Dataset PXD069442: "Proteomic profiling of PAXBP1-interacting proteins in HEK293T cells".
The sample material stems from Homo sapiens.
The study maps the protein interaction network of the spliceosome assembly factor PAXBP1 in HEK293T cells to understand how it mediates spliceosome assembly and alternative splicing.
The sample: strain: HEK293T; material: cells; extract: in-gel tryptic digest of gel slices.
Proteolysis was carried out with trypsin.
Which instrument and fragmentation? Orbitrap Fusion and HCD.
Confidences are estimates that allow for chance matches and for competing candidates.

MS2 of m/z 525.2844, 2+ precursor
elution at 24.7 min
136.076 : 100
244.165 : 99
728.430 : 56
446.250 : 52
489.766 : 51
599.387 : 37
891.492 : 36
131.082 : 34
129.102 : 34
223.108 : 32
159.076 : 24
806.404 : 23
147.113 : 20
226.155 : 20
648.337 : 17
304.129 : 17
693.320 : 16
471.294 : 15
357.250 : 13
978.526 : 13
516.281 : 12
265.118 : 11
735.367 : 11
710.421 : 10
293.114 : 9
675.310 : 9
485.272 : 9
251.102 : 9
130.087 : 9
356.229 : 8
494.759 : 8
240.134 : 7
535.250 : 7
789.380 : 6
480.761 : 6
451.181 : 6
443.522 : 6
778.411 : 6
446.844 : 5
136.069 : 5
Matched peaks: 147.11 -> y1 +K, 244.17 -> y2 +P, 357.25 -> y3 +L, 471.29 -> y4 +N, 599.39 -> y5 +K, 728.43 -> y6 +E, 891.49 -> y7 +Y, 446.25 -> y7(2+), 978.53 -> y8 +S, 489.77 -> y8(2+), 159.08 -> b2 +AS, 451.18 -> b4 +YE, 693.32 -> b6 +KN, 806.40 -> b7 +L, 129.10 -> y1-H2O, 130.09 -> y1-NH3, 226.16 -> y2-H2O, 710.42 -> y6-H2O, 480.76 -> y8-H2O(2+), 304.13 -> b3-H2O, 675.31 -> b6-H2O, 789.38 -> b7-NH3, 131.08 -> a2, 778.41 -> a7, 516.28 -> parent-H2O(2+), 223.11 -> internal SY-CO, 251.10 -> internal SY, 265.12 -> internal YE-CO, 293.11 -> internal YE, 356.23 -> internal KNL, 485.27 -> internal EKNL, 535.25 -> internal YEKN, 136.08 -> imm. Y
Top hit: ASYEKNLPK [0.99]
PTMs: none | Elemental formula: C47H76N12O15 | Error: -1.0 ppm | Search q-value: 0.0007 | Source protein: Arf-GAP with coiled-coil, ANK repeat and PH domain-containing protein 2 (ACAP2, Q15057) | Position in protein: 613-621 | Measured neutral mass: 1048.554 Da | Stretches of unproven order: none